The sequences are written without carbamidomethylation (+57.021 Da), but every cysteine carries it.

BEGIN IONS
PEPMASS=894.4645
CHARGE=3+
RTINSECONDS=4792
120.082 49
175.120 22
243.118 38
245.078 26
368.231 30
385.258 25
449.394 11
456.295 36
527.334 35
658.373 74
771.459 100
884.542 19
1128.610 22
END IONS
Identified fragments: y1+ = 175.12, y3+ = 385.26, y4+ = 456.30, y5+ = 527.33, y6+ = 658.37, y7+ = 771.46, y8+ = 884.54, y10+ = 1128.61, y3-NH3+ = 368.23, DE internal = 245.08, imm F = 120.08
Ranked matches: {"FGGVLHLSDLDNDGLDEIIMAAPLR": "90%"}
Mods: none
Chemical formula: C118H189N31O38S
Monoisotopic mass: 2680.3531 Da
Error: +6.9 ppm
Intensity explained: 90%
Backbone bonds with an ion: 8 of 24
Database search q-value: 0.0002
From protein: Phosphatidylinositol-glycan-specific phospholipase D (GPLD1, A0A3Q2LG05)
Residues: 723-747
Organism: Equus caballus
Observed mass: 2680.372 Da

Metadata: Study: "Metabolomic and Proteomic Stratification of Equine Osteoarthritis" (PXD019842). Organism of origin: Equus caballus. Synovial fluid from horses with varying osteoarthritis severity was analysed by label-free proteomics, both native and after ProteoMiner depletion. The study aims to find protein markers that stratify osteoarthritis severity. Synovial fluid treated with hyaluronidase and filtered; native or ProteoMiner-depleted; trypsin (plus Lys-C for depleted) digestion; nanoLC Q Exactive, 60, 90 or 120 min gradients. Recorded for this sample: material: synovial fluid; extract: ProteoMiner depleted. The enzyme used for digestion was trypsin. Instrument: Q Exactive.